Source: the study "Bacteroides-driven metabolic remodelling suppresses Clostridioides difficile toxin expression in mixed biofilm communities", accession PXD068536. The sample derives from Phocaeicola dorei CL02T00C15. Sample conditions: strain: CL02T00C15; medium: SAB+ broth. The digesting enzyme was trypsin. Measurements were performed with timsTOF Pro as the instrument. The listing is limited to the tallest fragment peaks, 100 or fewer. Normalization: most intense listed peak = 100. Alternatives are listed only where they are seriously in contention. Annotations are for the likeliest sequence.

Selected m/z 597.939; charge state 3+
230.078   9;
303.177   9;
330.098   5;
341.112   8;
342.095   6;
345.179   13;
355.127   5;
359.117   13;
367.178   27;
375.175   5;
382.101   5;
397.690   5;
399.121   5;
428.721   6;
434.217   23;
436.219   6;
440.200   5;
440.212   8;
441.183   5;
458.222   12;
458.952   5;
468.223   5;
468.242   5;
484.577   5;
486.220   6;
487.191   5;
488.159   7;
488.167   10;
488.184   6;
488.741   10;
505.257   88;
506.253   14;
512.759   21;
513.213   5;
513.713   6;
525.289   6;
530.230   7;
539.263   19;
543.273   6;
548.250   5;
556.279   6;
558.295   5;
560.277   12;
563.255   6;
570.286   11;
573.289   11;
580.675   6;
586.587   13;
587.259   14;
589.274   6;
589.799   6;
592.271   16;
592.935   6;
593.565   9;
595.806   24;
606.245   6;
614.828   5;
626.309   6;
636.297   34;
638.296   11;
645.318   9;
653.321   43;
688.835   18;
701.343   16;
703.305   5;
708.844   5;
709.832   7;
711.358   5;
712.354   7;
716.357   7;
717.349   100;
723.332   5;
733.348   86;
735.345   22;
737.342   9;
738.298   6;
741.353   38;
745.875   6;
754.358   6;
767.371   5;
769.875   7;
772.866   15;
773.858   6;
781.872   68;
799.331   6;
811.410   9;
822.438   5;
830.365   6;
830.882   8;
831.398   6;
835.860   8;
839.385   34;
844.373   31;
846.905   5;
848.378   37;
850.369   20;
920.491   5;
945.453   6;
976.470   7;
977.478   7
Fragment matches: 303.177 y2 +QR, 434.217 y3 +M, 505.257 y4 +A, 636.297 y5 +M, 733.348 y6 +P, 367.178 y6 2+, 848.378 y7 +D, 976.470 y8 +K, 488.741 y8 2+, 539.263 y9 2+ +T, 595.806 y10 2+ +L, 653.321 y11 2+ +D, 688.835 y12 2+ +A, 717.349 y13 2+ +G, 781.872 y14 2+ +E, 839.385 y15 2+ +D, 230.078 b2 +ND, 359.117 b3 +E, 530.230 b10 2+, 830.365 y7-H2O, 708.844 y13-NH3 2+, 772.866 y14-H2O 2+, 830.882 y15-NH3 2+, 341.112 b3-H2O, 342.095 b3-NH3, 399.121 b4-NH3, 592.271 p-NH3 3+, 345.179 int. TKD, 977.478 y8 13C
Rank 1: NDEGADLTKDPMAMQR (prob. 0.99)
Modifications: none
Chemical formula: C71H118N22O28S2
Explained intensity: 56%
Backbone bonds with an ion: 14 of 15
Protein match: Chaperone protein DnaK (dnaK, A0A076IPJ1)
Precursor neutral mass: 1790.795 Da